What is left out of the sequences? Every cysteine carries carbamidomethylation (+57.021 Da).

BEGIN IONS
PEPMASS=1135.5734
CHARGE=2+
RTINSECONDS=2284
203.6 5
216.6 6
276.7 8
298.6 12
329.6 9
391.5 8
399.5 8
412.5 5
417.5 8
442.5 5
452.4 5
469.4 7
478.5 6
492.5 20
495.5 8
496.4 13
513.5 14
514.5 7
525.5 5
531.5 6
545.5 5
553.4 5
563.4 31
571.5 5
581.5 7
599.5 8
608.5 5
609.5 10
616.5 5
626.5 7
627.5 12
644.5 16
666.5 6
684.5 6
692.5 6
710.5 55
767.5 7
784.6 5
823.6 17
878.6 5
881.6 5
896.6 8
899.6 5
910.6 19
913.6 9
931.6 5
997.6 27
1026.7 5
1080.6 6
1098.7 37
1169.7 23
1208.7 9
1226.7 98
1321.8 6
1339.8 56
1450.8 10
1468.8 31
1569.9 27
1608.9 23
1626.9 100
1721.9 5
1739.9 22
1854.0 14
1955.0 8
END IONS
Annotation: 492.5 y4+; 563.4 y5+; 710.5 y6+; 823.6 y7+; 910.6 y8+; 997.6 y9+; 1098.7 y10+; 1169.7 y11+; 1226.7 y12+; 1339.8 y13+; 1468.8 y14+; 1569.9 y15+; 1626.9 y16+; 1739.9 y17+; 1854.0 y18+; 1955.0 y19+; 417.5 b4+; 531.5 b5+; 644.5 b6+; 931.6 b9+; 545.5 y5-H2O+; 692.5 y6-H2O+; 1080.6 y10-H2O+; 1208.7 y12-H2O+; 1321.8 y13-H2O+; 1450.8 y14-H2O+; 1608.9 y16-H2O+; 1721.9 y17-H2O+; 513.5 b5-H2O+; 626.5 b6-H2O+; 627.5 b6-NH3+; 684.5 b7-NH3+; 784.6 b8-H2O+; 913.6 b9-H2O+; 1026.7 b10-H2O+; 616.5 a6+
Proposed peptide: TTITNLGTELGATSSIFATDEK
Match probability: 99%
Theoretical neutral mass: 2269.1325 Da
Error: -0.1 ppm
Explained intensity: 80%
Cleavages seen: 16 of 21
Observed mass: 2269.132 Da
Order taken from the database: T1-I3, T19-K22

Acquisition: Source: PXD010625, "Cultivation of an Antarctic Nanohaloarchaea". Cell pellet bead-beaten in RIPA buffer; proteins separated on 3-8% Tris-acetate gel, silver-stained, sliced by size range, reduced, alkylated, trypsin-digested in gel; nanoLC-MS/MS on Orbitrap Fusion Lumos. The sample: run type: fraction series; organism: Candidatus Nanohaloarchaeum antarcticus with Halorubrum lacusprofundi (enrichment co-culture); material: cells (whole cell protein extract); extract: SDS-PAGE gel slice, in-gel trypsin digest; fraction: gel slice 95-175 kDa. Digestion was done with trypsin. What were the spectra measured on? Orbitrap Fusion Lumos. Fragment m/z values are accurate only to about 0.5.